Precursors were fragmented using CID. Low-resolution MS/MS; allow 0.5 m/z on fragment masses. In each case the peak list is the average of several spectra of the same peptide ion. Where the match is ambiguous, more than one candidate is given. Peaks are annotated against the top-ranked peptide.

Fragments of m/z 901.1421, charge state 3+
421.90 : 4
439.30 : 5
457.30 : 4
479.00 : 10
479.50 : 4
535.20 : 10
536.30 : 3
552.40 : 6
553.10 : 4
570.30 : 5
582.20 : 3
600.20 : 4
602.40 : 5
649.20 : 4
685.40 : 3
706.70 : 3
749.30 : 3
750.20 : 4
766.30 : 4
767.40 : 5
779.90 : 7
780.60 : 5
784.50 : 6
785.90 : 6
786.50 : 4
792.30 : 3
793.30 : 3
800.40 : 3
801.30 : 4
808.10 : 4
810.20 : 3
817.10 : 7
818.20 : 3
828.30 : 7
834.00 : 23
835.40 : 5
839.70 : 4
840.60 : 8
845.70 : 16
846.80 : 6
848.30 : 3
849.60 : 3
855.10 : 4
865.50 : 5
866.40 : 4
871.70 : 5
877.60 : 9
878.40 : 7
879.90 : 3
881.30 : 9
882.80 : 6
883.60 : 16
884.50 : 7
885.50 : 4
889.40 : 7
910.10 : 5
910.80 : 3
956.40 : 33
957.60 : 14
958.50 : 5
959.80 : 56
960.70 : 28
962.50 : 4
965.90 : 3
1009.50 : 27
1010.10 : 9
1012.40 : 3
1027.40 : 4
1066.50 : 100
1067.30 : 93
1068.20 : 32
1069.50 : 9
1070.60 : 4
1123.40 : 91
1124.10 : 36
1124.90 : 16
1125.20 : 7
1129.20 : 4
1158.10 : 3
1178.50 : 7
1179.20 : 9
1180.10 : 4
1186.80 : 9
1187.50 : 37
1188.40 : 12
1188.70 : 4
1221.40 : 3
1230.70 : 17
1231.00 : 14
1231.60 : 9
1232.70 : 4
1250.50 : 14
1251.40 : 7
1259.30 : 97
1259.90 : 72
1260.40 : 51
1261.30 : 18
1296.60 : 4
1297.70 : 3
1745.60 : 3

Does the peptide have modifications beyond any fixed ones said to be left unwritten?
No, none.

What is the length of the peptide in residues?
It contains 25 residues.

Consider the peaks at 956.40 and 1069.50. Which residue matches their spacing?
The difference is 113.10, which corresponds to leucine or isoleucine (L/I), residue mass 113.08.

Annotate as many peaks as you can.
y_19(2+) (1066.50); y_23(2+) (1259.30); y_20(2+) (1123.40); y_17(2+) (959.80); y_21(2+) (1187.50); y_9 (956.40); y_18(2+) (1009.50); y_23-18(3+) (834.00); y_22(2+) (1230.70); b_9 (883.60); y_15(2+) (845.70); y_23-18(2+) or y_23-17(2+) (1250.50); y_10(2+) (535.20); y_9(2+) (479.00); y_10 (1069.50); y_24(3+) (877.60); b_9 M+1 (884.50); y_14(2+) (779.90); b_15(2+) (817.10); b_6-18 (552.40); b_8 (784.50); y_5 (602.40); b_6 (570.30); y_16(2+) (910.10); b_9-18 (865.50); b_5-18 (439.30); y_10 M+1 (1070.60); b_10 (1012.40); b_7 (685.40)

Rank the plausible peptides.
ALGSQIDVVEMFDQVIPAADKDIVK (99%)

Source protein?
Dihydrolipoyl dehydrogenase (lpdA, P0A9P0), residues 196 to 220.

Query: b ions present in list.
b6, b7, b8, b9, b10 and b15.

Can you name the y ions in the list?
y5, y9, y10, y14, y15, y16, y17, y18, y19, y20, y21, y22, y23 and y24.